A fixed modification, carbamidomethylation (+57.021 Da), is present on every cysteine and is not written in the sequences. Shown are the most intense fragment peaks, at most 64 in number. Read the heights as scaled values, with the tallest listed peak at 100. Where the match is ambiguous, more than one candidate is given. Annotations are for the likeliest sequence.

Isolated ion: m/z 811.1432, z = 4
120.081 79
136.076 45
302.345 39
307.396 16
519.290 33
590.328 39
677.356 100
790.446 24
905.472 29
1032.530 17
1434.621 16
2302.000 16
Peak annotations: 519.290 is y5 | 590.328 is y6 | 677.356 is y7 | 790.446 is y8 | 905.472 is y9 | 120.081 is immonium F | 136.076 is immonium Y
Peptide call: SPTFVGDLTMAHEGIVGGAEFGYDISAGSISR
P(correct): 60%
Could also be: anything else (40%)
Measured neutral mass: 3240.544 Da

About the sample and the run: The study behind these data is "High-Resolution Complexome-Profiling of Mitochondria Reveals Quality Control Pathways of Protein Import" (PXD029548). The sample is from Saccharomyces cerevisiae. Sample conditions: material: isolated mitochondria; extract: digitonin-solubilised protein complexes, blue native gel slice; fraction: gel slice 113. Proteolytic enzyme: trypsin. Instrument used: Orbitrap Exploris 480.